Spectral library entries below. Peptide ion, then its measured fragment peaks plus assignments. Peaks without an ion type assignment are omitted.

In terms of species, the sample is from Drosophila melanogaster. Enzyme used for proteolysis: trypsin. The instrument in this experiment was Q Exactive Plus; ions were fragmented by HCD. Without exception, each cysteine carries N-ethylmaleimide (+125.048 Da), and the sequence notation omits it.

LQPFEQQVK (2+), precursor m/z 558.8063
	84.045 / 5 imm(E-18)
	84.082 / 12 imm(K-17)
	86.097 / 100 imm(L/I)
	101.071 / 7 imm(Q)
	102.055 / 4 imm(E)
	120.081 / 5 imm(F)
	129.103 / 17 y1-18
	130.086 / 4 y1-17
	147.113 / 10 y1
	214.155 / 5 a2
	217.134 / 4 int(PF-28)
	225.124 / 18 b2-17
	228.134 / 5 int(QV)
	242.150 / 37 b2
	245.129 / 3 int(PF)
	246.182 / 2 y2
	258.108 / 2 int(EQ)
	374.172 / 3 int(PFE)
	374.240 / 2 y3
	438.235 / 46 y7^2
	493.261 / 4 y8-18^2
	502.299 / 3 y4
	630.288 / 5 int(PFEQQ)
	631.341 / 7 y5
	729.357 / 6 int(PFEQQV)
	778.412 / 8 y6
	875.462 / 73 y7
Assignment confidence: 0.99

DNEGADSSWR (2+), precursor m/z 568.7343
	84.045 / 10 imm(E-18)
	88.040 / 52 a1
	102.055 / 20 imm(E)
	175.119 / 34 y1
	202.082 / 14 a2
	212.067 / 23 b2-18
	213.051 / 26 b2-17
	230.077 / 96 b2
	244.093 / 10 int(NE)
	342.093 / 23 b3-17
	359.120 / 13 b3
	361.199 / 13 y2
	399.114 / 27 b4-17
	448.231 / 13 y3
	535.264 / 47 y4
	650.289 / 77 y5
	721.326 / 46 y6
	760.337 / 11 y7-18
	778.348 / 100 y7
	889.381 / 11 y8-18
	907.394 / 49 y8
Assignment confidence: 0.99

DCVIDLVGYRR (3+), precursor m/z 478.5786
	112.087 / 4 imm(R-17)
	136.076 / 3 imm(Y)
	175.119 / 16 y1
	185.165 / 8 int(VI-28)
	201.123 / 7 int(ID-28)
	213.160 / 3 int(VI)
	221.092 / 2 int(GY)
	229.119 / 5 int(ID)
	316.096 / 45 a2
	325.690 / 2 y5^2
	328.187 / 7 int(VID)
	342.203 / 3 int(IDL)
	344.091 / 27 b2
	382.232 / 54 y6^2
	439.746 / 32 y7^2
	443.161 / 2 b3
	496.288 / 100 y8^2
	534.279 / 8 y4-17
	545.822 / 96 y9^2
	551.306 / 3 y4
	633.347 / 4 y5-17
	659.852 / 3 y10^2
	861.457 / 6 y7-17
Assignment confidence: 0.99

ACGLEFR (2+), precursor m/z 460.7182
	84.045 / 6 imm(E-18)
	86.097 / 100 imm(L/I)
	120.081 / 14 imm(F)
	143.118 / 7 int(GL-28)
	158.093 / 4 y1-17
	171.113 / 5 int(GL)
	175.119 / 18 y1
	272.107 / 35 a2
	286.086 / 4 int(CG)
	300.102 / 10 b2
	305.161 / 2 y2-17
	322.188 / 17 y2
	357.123 / 4 b3
	425.200 / 12 y6^2
	451.231 / 11 y3
	564.314 / 5 y4
	621.336 / 67 y5
	849.394 / 7 y6
Assignment confidence: 0.99